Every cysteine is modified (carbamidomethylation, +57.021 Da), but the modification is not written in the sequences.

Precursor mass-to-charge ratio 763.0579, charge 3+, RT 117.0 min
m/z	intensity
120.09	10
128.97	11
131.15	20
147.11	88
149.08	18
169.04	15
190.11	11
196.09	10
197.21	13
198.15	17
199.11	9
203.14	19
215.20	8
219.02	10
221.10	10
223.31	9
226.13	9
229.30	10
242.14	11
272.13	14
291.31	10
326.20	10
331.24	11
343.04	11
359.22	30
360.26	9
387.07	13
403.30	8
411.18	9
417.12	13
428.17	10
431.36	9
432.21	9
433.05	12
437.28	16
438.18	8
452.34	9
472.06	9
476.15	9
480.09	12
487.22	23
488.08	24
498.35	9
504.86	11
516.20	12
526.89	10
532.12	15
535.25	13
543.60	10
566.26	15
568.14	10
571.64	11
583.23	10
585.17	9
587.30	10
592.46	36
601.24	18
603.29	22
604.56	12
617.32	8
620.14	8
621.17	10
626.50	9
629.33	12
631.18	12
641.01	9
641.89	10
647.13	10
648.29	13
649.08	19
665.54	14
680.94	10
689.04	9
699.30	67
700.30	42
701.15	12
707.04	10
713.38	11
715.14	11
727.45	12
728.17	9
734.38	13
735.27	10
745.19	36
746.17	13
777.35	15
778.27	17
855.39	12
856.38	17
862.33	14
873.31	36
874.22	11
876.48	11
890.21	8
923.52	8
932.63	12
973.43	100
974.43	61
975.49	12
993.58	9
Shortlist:
1. QLDVSSNELQSLPVELCSLR	90%
Molecular formula: C96H163N27O35S | Theoretical neutral mass: 2286.1526 Da | Precursor error: -0.3 ppm | Cleavages seen: 9 of 19 | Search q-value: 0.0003 | Order not fixed by the main ion series: Q1-L2, D3-E8, L9-Q10, C17-R20
Marked peaks:
- b2, 242.14
- y4, 535.25
- y10^2+, 587.30
- b11-H2O^2+, 592.46
- b11^2+, 601.24
- y5, 648.29
- y6, 777.35
- b8, 873.31
- b8 isotope, 874.22
- y7, 876.48
- y8, 973.43
- y8 isotope, 974.43

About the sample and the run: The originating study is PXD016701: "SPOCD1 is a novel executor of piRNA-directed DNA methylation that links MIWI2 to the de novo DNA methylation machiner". Sample species: Mus musculus. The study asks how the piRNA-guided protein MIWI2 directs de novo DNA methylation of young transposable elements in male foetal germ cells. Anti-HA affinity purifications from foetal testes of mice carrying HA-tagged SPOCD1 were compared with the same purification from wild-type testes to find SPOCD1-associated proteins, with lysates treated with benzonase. Experimental condition: material: foetal testis; time: embryonic day 16.5; genotype: wild type; treatment: benzonase; extract: anti-HA immunoprecipitation. Proteins were cut into peptides with trypsin. Data were collected with HCD fragmentation on Orbitrap Fusion Lumos. Expect fragment mass errors of up to 0.5 m/z.